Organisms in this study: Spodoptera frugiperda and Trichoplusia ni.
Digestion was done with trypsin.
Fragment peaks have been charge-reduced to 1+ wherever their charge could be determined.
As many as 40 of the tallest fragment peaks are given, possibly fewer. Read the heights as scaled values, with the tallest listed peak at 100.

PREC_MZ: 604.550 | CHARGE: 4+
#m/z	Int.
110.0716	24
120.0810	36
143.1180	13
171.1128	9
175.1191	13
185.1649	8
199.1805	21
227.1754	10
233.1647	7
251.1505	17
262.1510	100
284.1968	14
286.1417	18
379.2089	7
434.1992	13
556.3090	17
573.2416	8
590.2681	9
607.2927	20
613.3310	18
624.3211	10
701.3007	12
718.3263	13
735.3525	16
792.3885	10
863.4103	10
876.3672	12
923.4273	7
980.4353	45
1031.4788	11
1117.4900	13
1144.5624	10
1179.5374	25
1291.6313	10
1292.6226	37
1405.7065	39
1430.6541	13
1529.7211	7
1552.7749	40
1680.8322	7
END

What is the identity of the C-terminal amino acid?
The residue is arginine (R).

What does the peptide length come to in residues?
It contains 20 residues.

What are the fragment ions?
175.1191 = y_1 +R; 262.1510 = y_2 +S; 434.1992 = y_4 +GD; 876.3672 = y_8; 1179.5374 = y_10 +FR; 590.2681 = y_10(2+); 1292.6226 = y_11 +I; 1405.7065 = y_12 +L; 1552.7749 = y_13 +F; 1680.8322 = y_14 +Q; 251.1505 = b_2 +LH; 379.2089 = b_3 +Q; 607.2927 = b_5 +NN; 735.3525 = b_6 +Q; 863.4103 = b_7 +Q; 718.3263 = b_6-NH3; 199.1805 = int(LI-CO); 227.1754 = int(LI); 110.0716 = immonium H; 120.0810 = immonium F

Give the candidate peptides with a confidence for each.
{"LHQNNQQFLIFRPETDGDSR": "99%"}

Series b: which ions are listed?
b2, b3, b5, b6 and b7.

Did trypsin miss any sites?
It has none.